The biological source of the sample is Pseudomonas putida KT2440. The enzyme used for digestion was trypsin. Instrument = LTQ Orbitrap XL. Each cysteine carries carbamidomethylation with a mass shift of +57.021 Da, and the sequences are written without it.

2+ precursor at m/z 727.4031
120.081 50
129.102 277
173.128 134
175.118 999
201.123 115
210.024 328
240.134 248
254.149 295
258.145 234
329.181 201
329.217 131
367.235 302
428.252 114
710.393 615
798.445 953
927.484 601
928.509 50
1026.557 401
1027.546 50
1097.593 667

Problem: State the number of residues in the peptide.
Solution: 14 amino acid residues.

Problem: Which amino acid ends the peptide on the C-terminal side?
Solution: R (arginine).

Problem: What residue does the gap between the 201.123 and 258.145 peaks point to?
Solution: The two peaks differ by 57.022; this matches glycine (G), residue mass 57.021.

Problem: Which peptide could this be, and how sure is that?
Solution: VTGVAVEPIVDAQR (0.99)

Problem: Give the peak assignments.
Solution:
a2	173.128
y1	175.118
b2	201.123
b3-H2O	240.134
b3	258.145
TGVA internal	329.181
b5	428.252
y7	798.445
y8	927.484
y9	1026.557
y10	1097.593

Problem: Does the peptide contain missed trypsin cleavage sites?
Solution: No missed sites.

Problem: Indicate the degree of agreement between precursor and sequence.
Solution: The calculated m/z is 727.4041, so the error is -1.4 ppm.